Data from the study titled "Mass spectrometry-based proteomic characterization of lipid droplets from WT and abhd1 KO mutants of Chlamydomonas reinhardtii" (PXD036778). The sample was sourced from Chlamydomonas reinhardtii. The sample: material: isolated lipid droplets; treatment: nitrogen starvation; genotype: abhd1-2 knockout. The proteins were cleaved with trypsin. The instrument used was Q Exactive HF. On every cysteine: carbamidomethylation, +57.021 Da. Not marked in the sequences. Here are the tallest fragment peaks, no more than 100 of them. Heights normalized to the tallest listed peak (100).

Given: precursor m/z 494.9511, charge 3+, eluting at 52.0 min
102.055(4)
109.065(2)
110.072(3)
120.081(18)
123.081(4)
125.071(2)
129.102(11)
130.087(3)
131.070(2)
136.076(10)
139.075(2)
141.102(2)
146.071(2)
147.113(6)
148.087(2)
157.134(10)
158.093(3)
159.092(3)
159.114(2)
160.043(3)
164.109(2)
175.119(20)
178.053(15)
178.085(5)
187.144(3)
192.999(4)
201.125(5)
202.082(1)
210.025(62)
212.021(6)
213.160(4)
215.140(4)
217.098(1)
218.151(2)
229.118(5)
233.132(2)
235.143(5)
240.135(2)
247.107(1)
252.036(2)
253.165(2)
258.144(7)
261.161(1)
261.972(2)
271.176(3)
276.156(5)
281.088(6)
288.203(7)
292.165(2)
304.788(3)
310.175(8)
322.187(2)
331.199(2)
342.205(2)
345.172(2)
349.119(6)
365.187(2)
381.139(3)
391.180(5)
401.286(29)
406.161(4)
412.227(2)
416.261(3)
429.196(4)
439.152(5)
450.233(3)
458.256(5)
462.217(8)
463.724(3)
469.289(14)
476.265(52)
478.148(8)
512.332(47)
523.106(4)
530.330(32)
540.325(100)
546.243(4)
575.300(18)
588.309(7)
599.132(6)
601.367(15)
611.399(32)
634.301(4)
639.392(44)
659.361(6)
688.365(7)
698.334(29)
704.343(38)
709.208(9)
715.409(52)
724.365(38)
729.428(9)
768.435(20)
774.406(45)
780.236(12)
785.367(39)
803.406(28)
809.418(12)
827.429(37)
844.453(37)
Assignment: IRAGAAVENAEIIR (confidence 99%)
Molecular formula: C63H111N21O20; Calculated monoisotopic mass: 1481.8314 Da; Precursor error: +0.0 ppm; Intensity explained: 42%; Backbone bonds with an ion: 9 of 13; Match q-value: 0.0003; Precursor neutral mass: 1481.831 Da; Stretches of unproven order: I1-A5
Identified fragments:
540.325,b6
715.409,y6
512.332,a6
639.392,b7
827.429,y7-NH3
844.453,y7
611.399,a7
530.330,y4
401.286,y3
175.119,y1
768.435,b8
601.367,y5
469.289,b5
288.203,y2
102.055,Imm-E
158.093,y1-NH3
271.176,y2-NH3
253.165,b2-NH3